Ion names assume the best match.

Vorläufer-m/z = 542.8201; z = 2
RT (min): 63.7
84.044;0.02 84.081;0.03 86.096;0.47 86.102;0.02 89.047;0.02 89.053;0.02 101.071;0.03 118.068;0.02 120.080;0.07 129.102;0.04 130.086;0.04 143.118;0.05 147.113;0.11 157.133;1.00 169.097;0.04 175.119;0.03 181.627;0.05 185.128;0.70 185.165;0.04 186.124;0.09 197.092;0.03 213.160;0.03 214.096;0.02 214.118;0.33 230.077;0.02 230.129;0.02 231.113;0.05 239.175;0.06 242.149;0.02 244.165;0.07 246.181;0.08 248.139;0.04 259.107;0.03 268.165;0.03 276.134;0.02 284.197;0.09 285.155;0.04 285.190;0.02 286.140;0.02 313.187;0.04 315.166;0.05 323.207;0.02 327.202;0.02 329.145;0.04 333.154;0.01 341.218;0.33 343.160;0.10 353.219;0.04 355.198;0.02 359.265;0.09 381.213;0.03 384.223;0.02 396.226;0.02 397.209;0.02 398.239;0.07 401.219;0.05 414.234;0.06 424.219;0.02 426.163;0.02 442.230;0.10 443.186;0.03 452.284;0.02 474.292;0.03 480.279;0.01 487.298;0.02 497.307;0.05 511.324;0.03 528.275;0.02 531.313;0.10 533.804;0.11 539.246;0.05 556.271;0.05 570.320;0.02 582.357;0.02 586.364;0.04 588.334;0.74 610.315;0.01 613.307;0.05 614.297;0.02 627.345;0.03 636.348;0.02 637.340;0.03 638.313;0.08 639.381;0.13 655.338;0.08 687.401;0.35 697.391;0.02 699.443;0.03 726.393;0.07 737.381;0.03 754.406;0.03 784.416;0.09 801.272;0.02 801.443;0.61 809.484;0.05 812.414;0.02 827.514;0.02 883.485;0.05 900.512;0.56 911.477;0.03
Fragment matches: {"147.113": "y1", "246.181": "y2", "359.265": "y3", "474.292": "y4", "531.313": "y5", "588.334": "y6", "687.401": "y7", "801.443": "y8", "900.512": "y9", "185.128": "b2", "284.197": "b3", "398.239": "b4", "497.307": "b5", "129.102": "y1-H2O", "130.086": "y1-NH3", "570.320": "y6-H2O", "784.416": "y8-NH3", "883.485": "y9-NH3", "381.213": "b4-NH3", "480.279": "b5-NH3", "157.133": "a2", "185.165": "internal-IV-CO", "186.124": "internal-VN-CO", "213.160": "internal-IV", "214.118": "internal-VN", "230.077": "internal-GGD", "286.140": "internal-GDL", "313.187": "internal-VNV", "327.202": "internal-IVN", "329.145": "internal-VGGD", "343.160": "internal-GGDL", "84.081": "Imm-K-NH3", "86.096": "Imm-L/I"}
Putative IDs:
1. AIVNVGGDLVK (prob. 0.99)
Monoisotopic mass: 1083.6288 Da | Intensity explained: 69% | Residues the ladder does not order: A1-I2

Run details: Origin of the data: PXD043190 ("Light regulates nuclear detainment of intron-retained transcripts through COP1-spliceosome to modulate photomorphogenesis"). Biological source: Arabidopsis thaliana. Experimental condition: genotype: DCS3 overexpression (HA tag); treatment: immunoprecipitation bait DCS3 (HA tag). Digestion protease: trypsin. MS/MS on Orbitrap Fusion, fragmentation by HCD.